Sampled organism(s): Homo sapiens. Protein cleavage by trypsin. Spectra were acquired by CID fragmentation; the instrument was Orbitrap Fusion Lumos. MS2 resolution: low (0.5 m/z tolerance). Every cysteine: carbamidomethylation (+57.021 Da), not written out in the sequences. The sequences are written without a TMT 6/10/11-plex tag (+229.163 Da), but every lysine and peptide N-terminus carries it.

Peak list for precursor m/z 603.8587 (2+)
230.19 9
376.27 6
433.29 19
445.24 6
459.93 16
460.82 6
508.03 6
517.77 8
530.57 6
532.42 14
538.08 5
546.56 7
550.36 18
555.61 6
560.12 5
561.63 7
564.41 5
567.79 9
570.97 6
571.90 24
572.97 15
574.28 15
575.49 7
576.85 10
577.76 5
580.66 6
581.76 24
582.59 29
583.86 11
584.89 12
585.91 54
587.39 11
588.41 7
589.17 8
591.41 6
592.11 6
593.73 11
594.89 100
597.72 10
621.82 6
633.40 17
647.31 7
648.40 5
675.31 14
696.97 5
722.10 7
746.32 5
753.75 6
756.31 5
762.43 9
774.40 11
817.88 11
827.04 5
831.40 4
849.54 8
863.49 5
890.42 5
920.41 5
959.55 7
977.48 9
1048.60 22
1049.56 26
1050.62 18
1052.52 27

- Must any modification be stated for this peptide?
  Modifications to report: none.

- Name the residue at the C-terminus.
  Lysine, i.e. K.

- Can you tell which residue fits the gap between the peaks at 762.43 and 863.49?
  A gap of 101.06 fits threonine (T), residue mass 101.05.

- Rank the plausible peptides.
  GGTETVGK, 99%

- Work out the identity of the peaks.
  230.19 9 none
376.27 6 y1
433.29 19 y2
445.24 6 b3
459.93 16 none
460.82 6 none
508.03 6 none
517.77 8 none
530.57 6 none
532.42 14 y3
538.08 5 none
546.56 7 none
550.36 18 none
555.61 6 none
560.12 5 none
561.63 7 none
564.41 5 none
567.79 9 none
570.97 6 none
571.90 24 none
572.97 15 none
574.28 15 b4
575.49 7 none
576.85 10 none
577.76 5 none
580.66 6 none
581.76 24 none
582.59 29 none
583.86 11 none
584.89 12 none
585.91 54 none
587.39 11 none
588.41 7 none
589.17 8 none
591.41 6 none
592.11 6 none
593.73 11 none
594.89 100 p-18(2+)
597.72 10 none
621.82 6 none
633.40 17 y4
647.31 7 a5
648.40 5 none
675.31 14 b5
696.97 5 none
722.10 7 none
746.32 5 none
753.75 6 none
756.31 5 b6-18
762.43 9 y5
774.40 11 b6
817.88 11 none
827.04 5 none
831.40 4 b7
849.54 8 none
863.49 5 y6
890.42 5 none
920.41 5 none
959.55 7 none
977.48 9 none
1048.60 22 none
1049.56 26 none
1050.62 18 none
1052.52 27 none

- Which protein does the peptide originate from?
  Serine/threonine-protein kinase ULK1 (ULK1, O75385), residues 6 to 13.

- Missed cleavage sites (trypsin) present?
  None.

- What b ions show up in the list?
  b3, b4, b5, b6 and b7.

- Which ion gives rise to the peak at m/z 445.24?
  The annotation at m/z 445.24 is b3, which stands for the first 3 residues (GGT), charge 1+.